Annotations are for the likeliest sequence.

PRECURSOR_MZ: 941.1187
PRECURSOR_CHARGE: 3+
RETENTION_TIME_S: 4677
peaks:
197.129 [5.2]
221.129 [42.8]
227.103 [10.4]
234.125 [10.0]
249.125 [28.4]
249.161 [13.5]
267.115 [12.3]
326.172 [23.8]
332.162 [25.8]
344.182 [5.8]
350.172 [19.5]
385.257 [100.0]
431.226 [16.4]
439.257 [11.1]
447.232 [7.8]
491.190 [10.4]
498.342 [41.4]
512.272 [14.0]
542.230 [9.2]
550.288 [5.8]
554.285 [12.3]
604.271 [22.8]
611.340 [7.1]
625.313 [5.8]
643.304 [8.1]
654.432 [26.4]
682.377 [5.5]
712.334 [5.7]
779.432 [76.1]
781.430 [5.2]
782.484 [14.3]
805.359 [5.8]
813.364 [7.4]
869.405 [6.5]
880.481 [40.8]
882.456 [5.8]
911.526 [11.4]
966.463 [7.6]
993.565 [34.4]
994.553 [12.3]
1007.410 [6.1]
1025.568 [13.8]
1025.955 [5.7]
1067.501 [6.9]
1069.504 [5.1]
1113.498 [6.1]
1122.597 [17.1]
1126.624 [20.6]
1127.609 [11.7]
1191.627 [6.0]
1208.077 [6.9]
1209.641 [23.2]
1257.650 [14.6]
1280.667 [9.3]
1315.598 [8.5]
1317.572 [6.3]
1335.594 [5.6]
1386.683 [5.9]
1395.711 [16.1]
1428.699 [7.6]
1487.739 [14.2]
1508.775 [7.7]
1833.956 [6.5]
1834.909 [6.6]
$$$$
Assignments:
| m/z | ion |
|---|---|
| 234.125 | a2+ |
| 326.172 | internal-ITE-H2O |
| 344.182 | internal-ITE |
| 385.257 | y3+ |
| 491.190 | b4+ |
| 498.342 | y4+ |
| 604.271 | b5+ |
| 654.432 | y6+ |
| 782.484 | y7+ |
| 805.359 | b7+ |
| 911.526 | y8+ |
| 1025.568 | y9+ |
| 1126.624 | y10+ |
| 1257.650 | y11+ |
| 1317.572 | b12-NH3+ |
| 1386.683 | y12+ |
| 1487.739 | y13+ |
Possible peptides: {"NFDNLSNSNSQITEMTNEQGVIPLR": 0.99}
Modified residues: none
Chemical formula: C117H189N35O44S
Theoretical neutral mass: 2820.3348 Da
Intensity explained: 36%
Bond coverage: 13 of 24
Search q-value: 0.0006

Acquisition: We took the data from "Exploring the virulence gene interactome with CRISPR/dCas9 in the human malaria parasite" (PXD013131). This sample is of Plasmodium falciparum 3D7 origin. Formaldehyde cross-linked ring-stage parasites, nuclear chromatin sonicated, anti-HA immunoprecipitation of dCas9-3HA, on-bead trypsin/LysC digestion, C18 StageTip desalting; nanoLC-MS/MS data-dependent label-free on Q Exactive HF-X. Conditions of this sample: strain: 3D7. The proteins were cleaved with trypsin. Note that the data were acquired on Q Exactive HF-X with HCD fragmentation.